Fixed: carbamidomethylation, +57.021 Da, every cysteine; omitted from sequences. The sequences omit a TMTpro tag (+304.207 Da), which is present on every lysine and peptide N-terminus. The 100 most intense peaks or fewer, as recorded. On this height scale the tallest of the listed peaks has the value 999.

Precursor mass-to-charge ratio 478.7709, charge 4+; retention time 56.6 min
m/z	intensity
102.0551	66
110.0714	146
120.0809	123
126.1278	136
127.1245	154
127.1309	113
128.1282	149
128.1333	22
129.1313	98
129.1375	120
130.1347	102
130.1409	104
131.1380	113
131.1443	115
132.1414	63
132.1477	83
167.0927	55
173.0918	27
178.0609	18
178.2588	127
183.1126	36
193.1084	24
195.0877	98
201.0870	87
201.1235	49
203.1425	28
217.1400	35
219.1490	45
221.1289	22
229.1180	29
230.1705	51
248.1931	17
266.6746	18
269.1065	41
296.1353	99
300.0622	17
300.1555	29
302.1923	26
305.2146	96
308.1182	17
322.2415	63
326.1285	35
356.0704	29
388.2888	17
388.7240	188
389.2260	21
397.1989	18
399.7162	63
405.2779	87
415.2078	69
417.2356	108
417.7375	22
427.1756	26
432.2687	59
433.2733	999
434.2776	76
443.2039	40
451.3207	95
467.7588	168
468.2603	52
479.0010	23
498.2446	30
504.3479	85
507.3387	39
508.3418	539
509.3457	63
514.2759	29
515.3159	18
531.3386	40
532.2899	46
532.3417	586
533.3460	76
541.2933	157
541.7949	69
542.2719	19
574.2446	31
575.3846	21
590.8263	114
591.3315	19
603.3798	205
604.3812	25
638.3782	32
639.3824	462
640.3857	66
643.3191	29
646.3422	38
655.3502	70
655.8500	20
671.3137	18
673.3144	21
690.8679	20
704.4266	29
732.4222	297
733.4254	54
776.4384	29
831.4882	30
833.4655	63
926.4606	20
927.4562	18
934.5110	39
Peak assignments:
  451.32 y1
  508.34 y2
  639.38 y3
  776.44 y4
  388.72 y4^2+
  833.47 y5
  417.24 y5^2+
  934.51 y6
  467.76 y6^2+
  541.29 y7^2+
  590.83 y8^2+
  655.35 y9^2+
  690.87 y10^2+
  433.27 b1
  532.34 b2
  603.38 b3
  732.42 b4
  831.49 b5
  532.29 y7-H2O^2+
  646.34 y9-H2O^2+
  515.32 b2-NH3
  405.28 a1
  504.35 a2
  575.38 a3
  704.43 a4
  167.09 internal GH-CO
  173.09 internal AE-CO
  195.09 internal GH
  201.09 internal AE
  201.12 internal EV-CO
  229.12 internal EV
  269.11 internal HM
  296.14 internal TGH
  300.16 internal VAE
  326.13 internal GHM
  427.18 internal TGHM
  443.20 internal FTGH
  102.06 immonium E
  110.07 immonium H
  120.08 immonium F
  305.21 cleaved tag
  126.13 tag reporter
  127.12 tag reporter
  127.13 tag reporter
  128.13 tag reporter
  128.13 tag reporter
  129.13 tag reporter
  129.14 tag reporter
  130.13 tag reporter
  130.14 tag reporter
  131.14 tag reporter
  131.14 tag reporter
  132.14 tag reporter
  132.15 tag reporter
  389.23 y4^2+ 13C
  417.74 y5^2+ 13C
  434.28 b1 13C
  468.26 y6^2+ 13C
  509.35 y2 13C
  533.35 b2 13C
  541.79 y7^2+ 13C
  591.33 y8^2+ 13C
  604.38 b3 13C
  640.39 y3 13C
  655.85 y9^2+ 13C
  733.43 b4 13C
Proposed sequence: QVAEVFTGHMGK, high
Modifications: only the fixed ones | Chemical formula: C73[13C]14H140N18[15N]4O23S | Explained intensity: 87% | Bonds covered: 11 of 11 | Protein: ATP synthase F(1) complex catalytic subunit beta, mitochondrial (Atp5f1b, P56480) | Residues the ladder does not order: none

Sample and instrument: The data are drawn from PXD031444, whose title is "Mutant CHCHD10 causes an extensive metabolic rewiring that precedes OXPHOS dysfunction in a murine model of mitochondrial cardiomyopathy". Sampled organism(s): Mus musculus. Experimental condition: material: heart. Protease: trypsin. Instrument and fragmentation method: Orbitrap Fusion Lumos, HCD.